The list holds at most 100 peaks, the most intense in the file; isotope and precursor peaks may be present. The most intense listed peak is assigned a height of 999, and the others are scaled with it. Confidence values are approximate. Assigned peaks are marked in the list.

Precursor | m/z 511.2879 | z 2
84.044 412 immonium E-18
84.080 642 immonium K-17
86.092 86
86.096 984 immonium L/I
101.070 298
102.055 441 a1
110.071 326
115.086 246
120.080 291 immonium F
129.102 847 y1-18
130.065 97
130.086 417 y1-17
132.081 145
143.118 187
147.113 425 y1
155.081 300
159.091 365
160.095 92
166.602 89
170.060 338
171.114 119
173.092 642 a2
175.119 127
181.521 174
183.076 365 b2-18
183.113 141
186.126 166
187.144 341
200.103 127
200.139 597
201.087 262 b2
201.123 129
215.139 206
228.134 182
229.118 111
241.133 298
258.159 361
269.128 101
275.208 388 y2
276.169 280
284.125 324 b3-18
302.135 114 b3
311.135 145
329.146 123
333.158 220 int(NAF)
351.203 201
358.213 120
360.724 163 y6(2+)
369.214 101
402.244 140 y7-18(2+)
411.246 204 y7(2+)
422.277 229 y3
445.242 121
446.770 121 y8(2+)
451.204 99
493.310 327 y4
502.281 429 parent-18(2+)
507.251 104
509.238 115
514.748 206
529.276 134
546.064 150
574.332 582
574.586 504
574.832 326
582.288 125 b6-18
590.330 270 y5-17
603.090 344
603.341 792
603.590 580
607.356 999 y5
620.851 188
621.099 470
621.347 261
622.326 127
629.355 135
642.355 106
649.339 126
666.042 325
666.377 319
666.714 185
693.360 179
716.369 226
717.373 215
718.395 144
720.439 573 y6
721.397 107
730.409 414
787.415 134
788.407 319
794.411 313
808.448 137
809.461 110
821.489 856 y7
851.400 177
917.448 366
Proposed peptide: EATLNAFKK - secure, 99%
Mods: none
Molecular formula: C46H76N12O14
Precursor mass error: +0.8 ppm
Backbone bonds with an ion: 8 of 8
Precursor neutral mass: 1020.561 Da
Stretches of unproven order: none
Likely interfering peptide: NLTAIQSM(+15.99)K (2+, m/z 511.27): b2 228.134, y4 509.238, y5 622.326, y6 693.360, y7 794.411

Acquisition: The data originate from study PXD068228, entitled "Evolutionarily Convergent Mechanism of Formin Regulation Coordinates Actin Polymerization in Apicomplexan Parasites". The sample derives from Toxoplasma gondii ME49. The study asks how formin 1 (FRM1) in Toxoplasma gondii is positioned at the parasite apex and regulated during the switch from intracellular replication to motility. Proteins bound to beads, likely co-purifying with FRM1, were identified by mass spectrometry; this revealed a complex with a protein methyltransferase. The protein sample was treated with trypsin for digestion. Tandem mass spectra were obtained on Orbitrap Eclipse.